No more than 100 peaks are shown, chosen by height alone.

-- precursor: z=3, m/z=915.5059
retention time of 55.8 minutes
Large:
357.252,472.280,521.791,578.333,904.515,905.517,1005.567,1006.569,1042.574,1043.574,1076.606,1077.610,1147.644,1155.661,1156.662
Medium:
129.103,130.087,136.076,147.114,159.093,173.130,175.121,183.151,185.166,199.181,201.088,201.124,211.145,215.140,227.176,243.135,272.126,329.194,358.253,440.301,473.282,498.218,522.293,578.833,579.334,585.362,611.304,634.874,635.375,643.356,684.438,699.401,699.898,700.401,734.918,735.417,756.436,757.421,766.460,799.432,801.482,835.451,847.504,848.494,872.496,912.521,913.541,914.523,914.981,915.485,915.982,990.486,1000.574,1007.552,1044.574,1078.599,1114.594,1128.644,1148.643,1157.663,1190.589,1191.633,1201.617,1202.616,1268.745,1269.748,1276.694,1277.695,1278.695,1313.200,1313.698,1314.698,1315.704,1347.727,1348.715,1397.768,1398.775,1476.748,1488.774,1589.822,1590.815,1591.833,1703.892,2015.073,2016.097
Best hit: GIIRPGTAFELLEAQ[Deamidated]AATGYVIDPIK [99%]
Molecular formula: C126H202N30O38
Calculated monoisotopic mass: 2743.4796 Da
Share of listed intensity explained: 71%
Bonds covered: 18 of 25
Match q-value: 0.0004
Source protein: Plectin (PLEC, Q15149)
Fragment matches:
y1-H2O+	129.10
y1-NH3+	130.09
imm. Y	136.08
y1+	147.11
PI-CO internal	183.15
II-CO internal	199.18
EA internal	201.09
PI internal	211.15
EL-CO internal	215.14
II internal	227.18
EL internal	243.14
AQ[Deamidated]A internal	272.13
y3+	357.25
y3+ 13C	358.25
b4+	440.30
y4+	472.28
y4+ 13C	473.28
b10++	521.79
b10++ 13C	522.29
b11++	578.33
b11++ 13C	578.83
b11++ 13C2	579.33
y5+	585.36
b12++	634.87
b12++ 13C	635.38
y6+	684.44
b13++	699.40
b13++ 13C	699.90
b13++ 13C2	700.40
b14++	734.92
b14++ 13C	735.42
b8+	766.46
b15++	799.43
y7+	847.50
y8+	904.52
y8+ 13C	905.52
b9+	913.54
y9+	1005.57
y9+ 13C	1006.57
b10+	1042.57
b10+ 13C	1043.57
b10+ 13C2	1044.57
y10+	1076.61
y10+ 13C	1077.61
y11+	1147.64
y11+ 13C	1148.64
b11+	1155.66
b11+ 13C	1156.66
b11+ 13C2	1157.66
b12+	1268.75
b12+ 13C	1269.75
y12+	1276.69
y12+ 13C	1277.70
y12+ 13C2	1278.70
y13+	1347.73
y14+	1476.75

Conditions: The sample was prepared from Homo sapiens. Experimental condition: material: lens fiber cells; extract: urea-insoluble fraction; lens region: inner nucleus. Enzyme used for proteolysis: trypsin. Peptides were fragmented with HCD and the spectra were recorded on Q Exactive.